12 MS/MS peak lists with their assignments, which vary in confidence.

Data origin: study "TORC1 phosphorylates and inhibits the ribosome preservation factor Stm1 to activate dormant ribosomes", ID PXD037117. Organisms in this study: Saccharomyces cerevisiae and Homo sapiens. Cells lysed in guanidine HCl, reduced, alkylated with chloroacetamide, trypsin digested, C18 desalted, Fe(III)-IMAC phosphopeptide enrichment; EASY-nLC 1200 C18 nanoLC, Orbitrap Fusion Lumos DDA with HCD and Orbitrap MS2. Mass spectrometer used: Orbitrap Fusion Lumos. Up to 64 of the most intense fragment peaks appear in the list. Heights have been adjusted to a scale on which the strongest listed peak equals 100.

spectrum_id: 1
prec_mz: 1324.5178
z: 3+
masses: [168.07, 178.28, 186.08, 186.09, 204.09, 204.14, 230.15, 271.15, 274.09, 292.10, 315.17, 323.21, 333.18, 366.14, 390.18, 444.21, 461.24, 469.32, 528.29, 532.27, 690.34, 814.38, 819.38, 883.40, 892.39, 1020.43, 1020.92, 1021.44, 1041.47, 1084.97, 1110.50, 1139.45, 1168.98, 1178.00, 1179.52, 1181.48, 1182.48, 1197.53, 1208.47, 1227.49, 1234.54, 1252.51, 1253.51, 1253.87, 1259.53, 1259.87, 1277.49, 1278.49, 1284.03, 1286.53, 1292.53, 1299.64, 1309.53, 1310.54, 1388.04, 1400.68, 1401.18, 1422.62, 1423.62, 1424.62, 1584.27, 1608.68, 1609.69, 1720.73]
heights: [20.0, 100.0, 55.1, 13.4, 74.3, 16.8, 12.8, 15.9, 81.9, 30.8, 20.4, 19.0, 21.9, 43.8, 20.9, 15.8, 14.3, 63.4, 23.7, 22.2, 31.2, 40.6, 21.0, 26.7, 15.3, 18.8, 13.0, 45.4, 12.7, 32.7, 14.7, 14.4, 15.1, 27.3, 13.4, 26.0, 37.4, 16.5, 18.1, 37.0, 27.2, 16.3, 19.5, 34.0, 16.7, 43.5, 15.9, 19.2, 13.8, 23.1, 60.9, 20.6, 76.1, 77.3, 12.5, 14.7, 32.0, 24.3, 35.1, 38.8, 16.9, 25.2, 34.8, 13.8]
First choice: NRKEGGGDS[Phospho]SASS[Phospho]PTEEEQEQGEIGAC[Carbamidomethyl]SDEGTAQEGK
Confidence in the match: 40%
Runners-up: NRKEGGGDS[Phospho]SAS[Phospho]SPTEEEQEQGEIGAC[Carbamidomethyl]SDEGTAQEGK [15%]; NRKEGGGDSS[Phospho]ASS[Phospho]PTEEEQEQGEIGAC[Carbamidomethyl]SDEGTAQEGK [15%]; NRKEGGGDSSAS[Phospho]S[Phospho]PTEEEQEQGEIGAC[Carbamidomethyl]SDEGTAQEGK [5%]
The site of the modification is ambiguous.
Fragment ions for the first candidate: y13 13C (1310.54) | y13 (1309.53) | y10 (1021.44) | b8 (814.38) | y14 13C2 (1424.62) | y11 13C (1182.48) | y14 13C (1423.62) | y16 13C (1609.69) | y7 (690.34) | b9-H3PO4 (883.40) | y11 (1181.48) | y16 (1608.68) | y14 (1422.62) | b4 (528.29) | y5 (532.27) | y3 (333.18) | y8 (819.38) | y3-H2O (315.17) | y12 13C (1253.51) | b12-H2O (1208.47) | y2 (204.14) | y12 (1252.51) | b2 (271.15) | y4-NH3 (444.21) | b11 (1139.45) | y4 (461.24) | b11-H3PO4 (1041.47)

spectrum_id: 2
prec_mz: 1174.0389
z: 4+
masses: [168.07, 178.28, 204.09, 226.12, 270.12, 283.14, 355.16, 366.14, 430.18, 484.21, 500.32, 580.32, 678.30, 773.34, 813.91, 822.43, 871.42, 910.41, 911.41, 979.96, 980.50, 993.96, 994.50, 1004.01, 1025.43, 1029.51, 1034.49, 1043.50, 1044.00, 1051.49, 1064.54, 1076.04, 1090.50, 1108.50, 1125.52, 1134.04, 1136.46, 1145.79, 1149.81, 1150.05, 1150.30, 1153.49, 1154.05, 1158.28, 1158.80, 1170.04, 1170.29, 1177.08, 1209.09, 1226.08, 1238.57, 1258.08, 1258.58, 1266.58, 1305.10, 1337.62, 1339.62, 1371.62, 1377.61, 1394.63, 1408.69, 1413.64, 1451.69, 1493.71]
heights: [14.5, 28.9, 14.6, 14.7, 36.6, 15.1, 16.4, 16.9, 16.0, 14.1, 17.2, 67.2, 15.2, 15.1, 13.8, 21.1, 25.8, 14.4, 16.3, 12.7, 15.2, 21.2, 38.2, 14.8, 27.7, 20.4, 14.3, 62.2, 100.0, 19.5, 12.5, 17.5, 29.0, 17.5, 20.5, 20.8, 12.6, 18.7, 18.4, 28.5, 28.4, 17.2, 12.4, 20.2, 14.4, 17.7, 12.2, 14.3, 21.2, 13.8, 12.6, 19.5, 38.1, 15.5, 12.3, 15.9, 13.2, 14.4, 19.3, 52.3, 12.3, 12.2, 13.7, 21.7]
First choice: none found

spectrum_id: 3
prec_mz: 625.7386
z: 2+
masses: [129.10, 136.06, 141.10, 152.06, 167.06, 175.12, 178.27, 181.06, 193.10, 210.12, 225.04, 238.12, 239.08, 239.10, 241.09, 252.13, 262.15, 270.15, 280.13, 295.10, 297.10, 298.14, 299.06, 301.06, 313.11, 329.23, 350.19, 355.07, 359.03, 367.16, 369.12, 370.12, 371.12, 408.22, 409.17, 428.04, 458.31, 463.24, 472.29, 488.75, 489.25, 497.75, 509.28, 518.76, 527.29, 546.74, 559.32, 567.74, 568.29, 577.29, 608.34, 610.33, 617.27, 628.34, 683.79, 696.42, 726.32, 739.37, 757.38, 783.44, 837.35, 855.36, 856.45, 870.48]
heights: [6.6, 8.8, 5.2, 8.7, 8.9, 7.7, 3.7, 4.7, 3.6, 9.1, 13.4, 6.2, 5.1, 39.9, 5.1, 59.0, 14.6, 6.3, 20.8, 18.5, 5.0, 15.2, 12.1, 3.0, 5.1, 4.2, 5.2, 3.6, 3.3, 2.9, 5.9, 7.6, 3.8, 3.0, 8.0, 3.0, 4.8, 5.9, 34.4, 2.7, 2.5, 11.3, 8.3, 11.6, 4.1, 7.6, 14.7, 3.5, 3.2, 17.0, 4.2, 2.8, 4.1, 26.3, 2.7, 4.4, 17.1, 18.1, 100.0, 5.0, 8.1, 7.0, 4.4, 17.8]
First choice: [Acetyl]-S[Phospho]SVES[Phospho]SPISR
Confidence in the match: 45%
Runners-up: [Acetyl]-SS[Phospho]VES[Phospho]SPISR [35%]; [Acetyl]-S[Phospho]SVESS[Phospho]PISR [10%]; [Acetyl]-SS[Phospho]VESS[Phospho]PISR [5%]
The site of the modification is ambiguous.
Fragment ions for the first candidate: y7-H3PO4 (757.38) | y4 (472.29) | y6-H3PO4 (628.34) | y6 (726.32) | b3-H3PO4 (298.14) | y5 (559.32) | y2 (262.15) | y7-H2O (837.35) | y1 (175.12) | y7 (855.36) | y8-H3PO4 (856.45)

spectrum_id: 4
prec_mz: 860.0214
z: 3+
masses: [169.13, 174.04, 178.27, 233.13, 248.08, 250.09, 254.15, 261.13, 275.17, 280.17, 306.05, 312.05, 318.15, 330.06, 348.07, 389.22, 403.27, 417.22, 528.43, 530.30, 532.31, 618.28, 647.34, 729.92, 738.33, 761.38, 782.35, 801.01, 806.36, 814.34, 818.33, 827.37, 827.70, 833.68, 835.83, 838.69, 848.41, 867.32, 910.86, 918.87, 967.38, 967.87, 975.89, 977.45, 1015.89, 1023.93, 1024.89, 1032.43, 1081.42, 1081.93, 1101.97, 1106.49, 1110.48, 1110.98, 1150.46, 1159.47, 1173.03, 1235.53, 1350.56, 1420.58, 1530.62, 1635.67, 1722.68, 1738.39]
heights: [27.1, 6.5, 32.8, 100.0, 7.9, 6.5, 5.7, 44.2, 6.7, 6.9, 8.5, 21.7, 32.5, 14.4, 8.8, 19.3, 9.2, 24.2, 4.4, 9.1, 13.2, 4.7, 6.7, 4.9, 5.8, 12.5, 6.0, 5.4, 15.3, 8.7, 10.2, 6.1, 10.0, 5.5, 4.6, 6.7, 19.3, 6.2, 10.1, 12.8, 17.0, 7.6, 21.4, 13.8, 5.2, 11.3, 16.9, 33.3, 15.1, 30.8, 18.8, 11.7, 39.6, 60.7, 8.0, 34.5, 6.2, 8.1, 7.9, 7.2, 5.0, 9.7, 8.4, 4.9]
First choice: M[Oxidation]IGVLNNSS[Phospho]ESDEEESNDEKQK
Confidence in the match: 55%
Runners-up: M[Oxidation]IGVLNNSSES[Phospho]DEEESNDEKQK [40%]
The site of the modification is ambiguous.
Fragment ions for the first candidate: a2 (233.13) | y20-H3PO4^2+ 13C (1110.98) | b2 (261.13) | y20-H3PO4^2+ (1110.48) | y20^2+ (1159.47) | y18-H3PO4^2+ (1032.43) | b3 (318.15) | y18^2+ 13C (1081.93) | b4 (417.22) | y17-H3PO4^2+ (975.89) | a4 (389.22) | y7 (848.41) | y17^2+ (1024.89) | y18^2+ (1081.42) | y8 (977.45) | y4 (532.31) | y16-H3PO4^2+ (918.87) | y6 (761.38) | y9 (1106.49) | y14-H3PO4^2+ (818.33) | y14-H3PO4 (1635.67) | y3 (403.27) | b5 (530.30) | y15-H3PO4 (1722.68) | y10 (1235.53) | y20-H2O^2+ (1150.46) | y11 (1350.56) | y16^2+ (967.87) | y12-NH3 (1420.58) | y2 (275.17) | prec-CH4SO^3+ (838.69) | y5 (647.34) | y14^2+ (867.32) | b3-CH4SO (254.15) | y10^2+ (618.28)

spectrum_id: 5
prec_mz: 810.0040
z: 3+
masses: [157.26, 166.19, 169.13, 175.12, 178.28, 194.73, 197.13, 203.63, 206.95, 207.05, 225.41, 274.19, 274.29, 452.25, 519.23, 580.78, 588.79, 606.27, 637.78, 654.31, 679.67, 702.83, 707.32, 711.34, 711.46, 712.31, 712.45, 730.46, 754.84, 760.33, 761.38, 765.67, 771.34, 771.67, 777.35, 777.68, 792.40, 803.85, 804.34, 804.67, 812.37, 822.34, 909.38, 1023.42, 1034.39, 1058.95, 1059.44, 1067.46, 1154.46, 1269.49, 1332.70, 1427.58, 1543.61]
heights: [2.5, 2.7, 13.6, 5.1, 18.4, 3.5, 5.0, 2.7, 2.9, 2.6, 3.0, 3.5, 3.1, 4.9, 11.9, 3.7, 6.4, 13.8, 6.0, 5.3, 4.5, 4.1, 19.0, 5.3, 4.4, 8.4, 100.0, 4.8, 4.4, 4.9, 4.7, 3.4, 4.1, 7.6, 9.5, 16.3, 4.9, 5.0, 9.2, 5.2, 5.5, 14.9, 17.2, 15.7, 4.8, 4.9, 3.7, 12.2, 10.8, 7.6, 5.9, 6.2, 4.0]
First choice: PVTHRKS[Phospho]DASDMNSDTSPSC[Carbamidomethyl]R
Confidence in the match: 60%
Runners-up: PVT[Phospho]HRKSDASDMNSDTSPSC[Carbamidomethyl]R [35%]
The site of the modification is ambiguous.
Fragment ions for the first candidate: y6 (707.32) | y8 (909.38) | prec-H3PO4^3+ 13C (777.68) | y9 (1023.42) | y7 (822.34) | y5 (606.27) | a2 (169.13) | y19-H3PO4^2+ (1067.46) | y4 (519.23) | y10 (1154.46) | prec-H3PO4^3+ (777.35) | y11 (1269.49) | b11-H3PO4^2+ (588.79) | b11^2+ (637.78) | b15-H3PO4^2+ (812.37) | b12-H3PO4^2+ (654.31) | y1 (175.12) | b2 (197.13) | b8-H3PO4^2+ (452.25) | b13^2+ (760.33) | b14-H3PO4^2+ (754.84)

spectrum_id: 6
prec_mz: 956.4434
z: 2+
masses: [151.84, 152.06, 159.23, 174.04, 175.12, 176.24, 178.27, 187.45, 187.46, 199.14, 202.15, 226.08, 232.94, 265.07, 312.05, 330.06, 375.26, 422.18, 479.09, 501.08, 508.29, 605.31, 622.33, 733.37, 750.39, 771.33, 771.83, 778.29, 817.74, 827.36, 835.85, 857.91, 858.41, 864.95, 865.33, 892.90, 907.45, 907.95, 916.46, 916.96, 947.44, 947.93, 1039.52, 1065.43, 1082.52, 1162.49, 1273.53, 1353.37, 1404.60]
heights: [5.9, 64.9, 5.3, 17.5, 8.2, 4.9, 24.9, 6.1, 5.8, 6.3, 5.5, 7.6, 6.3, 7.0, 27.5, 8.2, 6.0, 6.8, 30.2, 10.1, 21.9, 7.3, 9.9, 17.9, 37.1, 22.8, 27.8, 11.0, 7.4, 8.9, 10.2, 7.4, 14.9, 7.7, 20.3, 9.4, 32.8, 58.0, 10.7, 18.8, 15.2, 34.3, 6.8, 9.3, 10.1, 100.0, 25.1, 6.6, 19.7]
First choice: KLEHNQPSISY[Phospho]IC[Carbamidomethyl]SR
Confidence in the match: 98%
Order taken from the database: K1-L2, S8-I9, Y11-I12, C13-S14
Fragment ions: y9 (1162.49) | prec-H3PO4^2+ 13C (907.95) | b6 (750.39) | prec-NH3^2+ (947.93) | prec-H3PO4^2+ (907.45) | y12^2+ 13C (771.83) | y10-NH3 (1273.53) | y12^2+ (771.33) | b4 (508.29) | y6 (865.33) | y11 (1404.60) | b6-NH3 (733.37) | prec-H2O^2+ (947.44) | y5 (778.29) | b8-H2O (916.46) | y13^2+ (835.85) | b5 (622.33) | y8 (1065.43) | y1 (175.12) | b5-NH3 (605.31) | y3 (422.18)

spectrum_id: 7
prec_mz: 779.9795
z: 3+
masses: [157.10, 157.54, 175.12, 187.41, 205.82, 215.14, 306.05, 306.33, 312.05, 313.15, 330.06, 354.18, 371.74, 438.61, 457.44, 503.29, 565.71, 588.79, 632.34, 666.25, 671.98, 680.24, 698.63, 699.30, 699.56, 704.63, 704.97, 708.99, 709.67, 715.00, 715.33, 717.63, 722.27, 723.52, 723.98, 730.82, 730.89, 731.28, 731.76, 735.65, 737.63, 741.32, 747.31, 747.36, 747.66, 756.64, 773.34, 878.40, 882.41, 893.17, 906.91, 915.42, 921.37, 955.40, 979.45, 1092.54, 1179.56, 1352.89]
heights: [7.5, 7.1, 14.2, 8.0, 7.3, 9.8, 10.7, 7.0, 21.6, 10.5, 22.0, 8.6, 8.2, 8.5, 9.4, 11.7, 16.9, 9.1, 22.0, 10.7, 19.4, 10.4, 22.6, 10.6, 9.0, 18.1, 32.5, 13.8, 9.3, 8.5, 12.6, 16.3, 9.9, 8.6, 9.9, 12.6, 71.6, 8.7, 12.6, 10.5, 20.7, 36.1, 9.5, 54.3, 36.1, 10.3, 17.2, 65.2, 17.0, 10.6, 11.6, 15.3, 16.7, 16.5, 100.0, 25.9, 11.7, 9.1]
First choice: AGPSS[Phospho]SKHS[Phospho]C[Carbamidomethyl]SLTMDEQLSR
Confidence in the match: 40%
Runners-up: AGPSSS[Phospho]KHS[Phospho]C[Carbamidomethyl]SLTMDEQLSR [35%]; AGPS[Phospho]SSKHS[Phospho]C[Carbamidomethyl]SLTMDEQLSR [10%]
The site of the modification is ambiguous.
Fragment ions for the first candidate: y8 (979.45) | y7 (878.40) | y6 (747.36) | y9 (1092.54) | y5 (632.34) | y13-H3PO4^2+ (773.34) | y1 (175.12) | y4 (503.29) | y10 (1179.56) | b4 (313.15) | b12^2+ (680.24)

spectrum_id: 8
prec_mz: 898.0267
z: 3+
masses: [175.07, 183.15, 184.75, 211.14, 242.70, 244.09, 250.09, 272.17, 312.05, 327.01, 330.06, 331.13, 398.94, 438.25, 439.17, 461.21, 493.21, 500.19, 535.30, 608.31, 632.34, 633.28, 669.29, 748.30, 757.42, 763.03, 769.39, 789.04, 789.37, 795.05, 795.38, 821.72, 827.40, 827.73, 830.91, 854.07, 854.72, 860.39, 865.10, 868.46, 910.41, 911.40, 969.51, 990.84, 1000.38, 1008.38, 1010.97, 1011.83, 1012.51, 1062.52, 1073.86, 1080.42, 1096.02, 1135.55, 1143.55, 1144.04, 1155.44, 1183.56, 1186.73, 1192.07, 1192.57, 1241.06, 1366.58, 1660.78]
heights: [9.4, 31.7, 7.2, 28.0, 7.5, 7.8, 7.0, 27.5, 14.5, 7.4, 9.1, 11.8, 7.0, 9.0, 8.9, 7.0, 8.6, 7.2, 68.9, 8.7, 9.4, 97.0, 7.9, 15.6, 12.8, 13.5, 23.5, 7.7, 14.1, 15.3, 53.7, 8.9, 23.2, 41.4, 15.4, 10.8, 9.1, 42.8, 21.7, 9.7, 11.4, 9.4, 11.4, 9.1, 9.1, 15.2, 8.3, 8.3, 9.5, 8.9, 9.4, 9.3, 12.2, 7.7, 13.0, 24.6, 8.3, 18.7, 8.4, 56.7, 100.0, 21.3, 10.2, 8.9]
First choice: unassigned

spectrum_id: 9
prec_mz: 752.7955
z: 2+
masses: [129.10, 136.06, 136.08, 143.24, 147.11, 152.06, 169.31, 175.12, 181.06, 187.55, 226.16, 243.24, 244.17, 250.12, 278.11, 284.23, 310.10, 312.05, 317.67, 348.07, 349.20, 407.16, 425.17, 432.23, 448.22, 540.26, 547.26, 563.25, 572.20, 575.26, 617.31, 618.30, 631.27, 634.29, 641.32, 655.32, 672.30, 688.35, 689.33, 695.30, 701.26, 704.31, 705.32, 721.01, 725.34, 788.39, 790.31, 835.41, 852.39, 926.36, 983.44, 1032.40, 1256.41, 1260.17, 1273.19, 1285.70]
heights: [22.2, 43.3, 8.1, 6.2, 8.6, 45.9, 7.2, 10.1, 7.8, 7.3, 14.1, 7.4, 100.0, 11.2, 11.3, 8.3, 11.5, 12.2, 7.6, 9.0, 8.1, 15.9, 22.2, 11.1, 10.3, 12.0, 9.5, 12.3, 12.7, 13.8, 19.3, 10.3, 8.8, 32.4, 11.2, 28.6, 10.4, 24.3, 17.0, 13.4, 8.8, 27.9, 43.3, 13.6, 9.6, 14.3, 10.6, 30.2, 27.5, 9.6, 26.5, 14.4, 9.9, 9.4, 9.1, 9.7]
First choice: [Acetyl]-SES[Phospho]PM[Oxidation]FAANGMPK
Confidence in the match: 85%
Runners-up: [Acetyl]-S[Phospho]ESPM[Oxidation]FAANGMPK [10%]
The site of the modification is ambiguous.
Order taken from the database: S1-S3, P4-M5, A8-N9, G10-M11
Fragment ions for the first candidate: y2 (244.17) | y8 (835.41) | y7 (688.35) | b4-H3PO4 (425.17) | y1-H2O (129.10) | y6 (617.31) | b10-H3PO4 (1032.40) | y2-H2O (226.16) | b5-H3PO4 (572.20) | y10^2+ (540.26) | y4 (432.23) | b7-H3PO4 (790.31) | y1 (147.11)

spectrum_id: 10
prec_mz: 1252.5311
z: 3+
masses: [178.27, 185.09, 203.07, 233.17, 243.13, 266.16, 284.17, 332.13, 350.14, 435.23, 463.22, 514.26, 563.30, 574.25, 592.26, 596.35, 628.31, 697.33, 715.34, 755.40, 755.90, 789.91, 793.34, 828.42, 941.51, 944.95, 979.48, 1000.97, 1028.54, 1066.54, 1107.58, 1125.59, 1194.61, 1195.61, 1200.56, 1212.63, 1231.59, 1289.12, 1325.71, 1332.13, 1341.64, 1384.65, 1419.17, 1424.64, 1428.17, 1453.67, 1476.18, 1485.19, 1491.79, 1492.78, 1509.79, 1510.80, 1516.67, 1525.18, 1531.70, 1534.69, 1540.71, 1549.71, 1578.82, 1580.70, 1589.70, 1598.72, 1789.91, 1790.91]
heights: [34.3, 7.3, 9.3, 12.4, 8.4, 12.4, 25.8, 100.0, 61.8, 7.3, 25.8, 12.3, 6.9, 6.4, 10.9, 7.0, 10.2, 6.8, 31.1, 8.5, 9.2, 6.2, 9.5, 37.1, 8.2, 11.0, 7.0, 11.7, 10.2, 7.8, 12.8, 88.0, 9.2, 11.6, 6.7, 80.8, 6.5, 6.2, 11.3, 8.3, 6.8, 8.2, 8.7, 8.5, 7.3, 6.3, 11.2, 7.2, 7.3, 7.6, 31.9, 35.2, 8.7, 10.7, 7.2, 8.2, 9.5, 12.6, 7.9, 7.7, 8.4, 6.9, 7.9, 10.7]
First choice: DSFIENSSSNC[Carbamidomethyl]TSGSS[Phospho]KPNS[Phospho]PSISPSILSNTEHK
Confidence in the match: 20%
Runners-up: DSFIENSSSNC[Carbamidomethyl]TS[Phospho]GSSKPNS[Phospho]PSISPSILSNTEHK [15%]; DSFIENSSS[Phospho]NC[Carbamidomethyl]TSGSSKPNS[Phospho]PSISPSILSNTEHK [15%]; DSFIENSSSNC[Carbamidomethyl]TSGS[Phospho]SKPNS[Phospho]PSISPSILSNTEHK [15%]
The site of the modification is ambiguous.
Fragment ions for the first candidate: b3-H2O (332.13) | y10 (1125.59) | y11 (1212.63) | b3 (350.14) | y7 (828.42) | y14 13C (1510.80) | y14 (1509.79) | y6 (715.34) | b4 (463.22) | y2 (284.17) | y10-H2O (1107.58) | y2-H2O (266.16) | y4 (514.26) | y11-H2O 13C (1195.61) | y12 (1325.71) | b5 (592.26) | y17-H3PO4 13C (1790.91) | y5 (628.31) | y9 (1028.54) | b7 (793.34) | b2 (203.07) | y14^2+ 13C (755.90) | y11-H2O (1194.61) | y14^2+ (755.40) | int IE (243.13) | y8 (941.51) | y15-H3PO4 (1578.82) | y17-H3PO4 (1789.91) | y14-H2O 13C (1492.78) | int PS (185.09) | y14-H2O (1491.79) | a4 (435.23) | y10^2+ (563.30) | y6-H2O (697.33) | b5-H2O (574.25) | y15-H3PO4^2+ (789.91)

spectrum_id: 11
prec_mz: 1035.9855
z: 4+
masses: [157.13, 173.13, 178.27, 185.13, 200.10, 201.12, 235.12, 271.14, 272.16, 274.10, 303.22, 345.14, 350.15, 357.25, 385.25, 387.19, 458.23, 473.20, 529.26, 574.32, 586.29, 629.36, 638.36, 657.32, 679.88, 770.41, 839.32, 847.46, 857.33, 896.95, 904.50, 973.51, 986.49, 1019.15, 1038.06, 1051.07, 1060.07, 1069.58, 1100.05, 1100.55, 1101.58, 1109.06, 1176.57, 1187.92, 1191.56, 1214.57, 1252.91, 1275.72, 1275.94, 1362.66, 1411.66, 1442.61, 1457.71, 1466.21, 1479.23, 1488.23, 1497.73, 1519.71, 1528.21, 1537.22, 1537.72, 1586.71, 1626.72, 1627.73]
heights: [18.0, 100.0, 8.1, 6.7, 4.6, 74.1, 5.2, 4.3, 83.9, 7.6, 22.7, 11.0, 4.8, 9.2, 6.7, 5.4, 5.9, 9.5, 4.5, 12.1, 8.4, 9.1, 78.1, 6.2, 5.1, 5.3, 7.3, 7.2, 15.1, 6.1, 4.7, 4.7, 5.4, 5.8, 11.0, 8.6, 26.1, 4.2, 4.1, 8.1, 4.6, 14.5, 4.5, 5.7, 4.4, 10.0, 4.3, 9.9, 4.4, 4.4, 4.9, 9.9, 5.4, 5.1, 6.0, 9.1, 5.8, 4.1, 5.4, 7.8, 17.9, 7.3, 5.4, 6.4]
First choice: unknown

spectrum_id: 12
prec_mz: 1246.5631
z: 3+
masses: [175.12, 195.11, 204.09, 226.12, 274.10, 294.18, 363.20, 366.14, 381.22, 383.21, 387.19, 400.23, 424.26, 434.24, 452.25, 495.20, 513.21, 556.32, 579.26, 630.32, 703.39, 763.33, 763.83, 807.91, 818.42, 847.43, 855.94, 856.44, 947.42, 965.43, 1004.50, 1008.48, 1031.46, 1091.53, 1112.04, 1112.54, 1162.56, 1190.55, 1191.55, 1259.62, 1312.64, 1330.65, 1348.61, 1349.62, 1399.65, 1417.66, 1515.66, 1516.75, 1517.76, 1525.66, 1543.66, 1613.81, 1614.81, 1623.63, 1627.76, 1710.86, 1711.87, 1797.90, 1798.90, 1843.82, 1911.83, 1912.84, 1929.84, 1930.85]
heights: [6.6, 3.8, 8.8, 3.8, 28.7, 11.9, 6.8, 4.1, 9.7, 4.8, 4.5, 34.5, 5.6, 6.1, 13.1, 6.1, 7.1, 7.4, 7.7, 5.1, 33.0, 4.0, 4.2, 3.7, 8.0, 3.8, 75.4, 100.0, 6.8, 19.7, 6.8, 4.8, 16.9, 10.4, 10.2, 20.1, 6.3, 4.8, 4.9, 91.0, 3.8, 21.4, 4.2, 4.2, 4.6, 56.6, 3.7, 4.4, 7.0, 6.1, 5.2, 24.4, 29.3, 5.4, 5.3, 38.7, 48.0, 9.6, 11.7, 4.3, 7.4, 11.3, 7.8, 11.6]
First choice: SGEIPSEQHPGASAS[Phospho]PPC[Carbamidomethyl]ASPPVSAPASWDFGVPQR
Confidence in the match: 95%
Order taken from the database: S1-E3, P5-H9, P10-A12, S13-A14, P16-A19, V23-S24, G32-V33, P34-Q35
Fragment ions: y16^2+ 13C (856.44) | y11 (1259.62) | y16^2+ (855.94) | y16 13C (1711.87) | y16 (1710.86) | y3 (400.23) | y6 (703.39) | y15 13C (1614.81) | b3 (274.10) | y15 (1613.81) | y12 (1330.65) | y21^2+ 13C (1112.54) | b9 (965.43) | int PPVSA (452.25) | int PPV (294.18) | y17 13C (1798.90) | b20-H3PO4 13C (1930.85) | y9 (1091.53) | y21^2+ (1112.04) | int SPPV (381.22) | y17 (1797.90) | y7 (818.42) | b20-H3PO4 (1929.84) | int PSEQH (579.26) | y5 (556.32) | int PPC[Carbamidomethyl]AS (513.21) | y14 13C (1517.76) | y8 (1004.50) | b9-H2O (947.42) | y1 (175.12) | y10 (1162.56) | y11^2+ (630.32) | b12 13C (1191.55) | b12 (1190.55) | y3-NH3 (383.21) | b4 (387.19) | y14 (1516.75) | b14 13C (1349.62) | b14 (1348.61) | int PP (195.11) | y12-H2O (1312.64) | int PQ (226.12)